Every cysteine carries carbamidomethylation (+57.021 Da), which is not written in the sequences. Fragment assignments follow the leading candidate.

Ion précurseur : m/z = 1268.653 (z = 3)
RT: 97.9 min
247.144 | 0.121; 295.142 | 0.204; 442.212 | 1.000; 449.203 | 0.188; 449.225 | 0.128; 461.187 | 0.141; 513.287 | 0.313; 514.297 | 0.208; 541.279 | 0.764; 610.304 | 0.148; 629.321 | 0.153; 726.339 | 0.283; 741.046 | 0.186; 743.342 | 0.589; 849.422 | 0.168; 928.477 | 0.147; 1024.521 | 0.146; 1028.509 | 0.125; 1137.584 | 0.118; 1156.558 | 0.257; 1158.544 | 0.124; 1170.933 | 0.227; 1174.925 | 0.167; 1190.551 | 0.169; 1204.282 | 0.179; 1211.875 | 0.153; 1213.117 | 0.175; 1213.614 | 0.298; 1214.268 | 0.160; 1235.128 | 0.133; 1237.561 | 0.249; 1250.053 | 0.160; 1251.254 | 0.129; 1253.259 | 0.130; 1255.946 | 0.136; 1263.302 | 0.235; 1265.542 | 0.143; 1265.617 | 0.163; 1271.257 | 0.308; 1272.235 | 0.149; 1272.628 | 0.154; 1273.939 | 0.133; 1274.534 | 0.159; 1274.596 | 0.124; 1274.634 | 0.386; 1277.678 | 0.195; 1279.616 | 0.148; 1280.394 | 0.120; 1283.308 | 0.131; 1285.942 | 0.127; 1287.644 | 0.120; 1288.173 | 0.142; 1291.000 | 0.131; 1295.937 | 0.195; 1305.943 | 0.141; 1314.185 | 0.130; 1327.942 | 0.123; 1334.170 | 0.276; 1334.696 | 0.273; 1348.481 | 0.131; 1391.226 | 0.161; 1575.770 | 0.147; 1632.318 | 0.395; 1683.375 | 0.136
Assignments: 295.142: b2; 442.212: b3; 449.203: int(FVSD); 513.287: a4; 541.279: b4; 610.304: b5-H2O; 743.342: b6; 1024.521: b9; 1028.509: y18 2+; 1137.584: b10; 1156.558: y21 2+; 1213.117: y22 2+; 1213.614: y22 2+ 13C; 1287.644: y11; 1334.170: y24 2+; 1632.318: y30 2+
Suggested sequence: FFFVSDPALLEILGQASDSHTIQNHLLSVFDNTK
Posterior probability: 0.90
Elemental formula: C174H263N43O53
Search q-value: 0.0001
Order not shown by the fragments: S5-D6, P7-L9, E11-I12, G14-A16, S17-Q23, N24-K34

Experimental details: Species sampled: Adineta vaga. Sample conditions: material: whole animal soluble protein extract. Protease: trypsin. What were the spectra measured on? timsTOF Pro.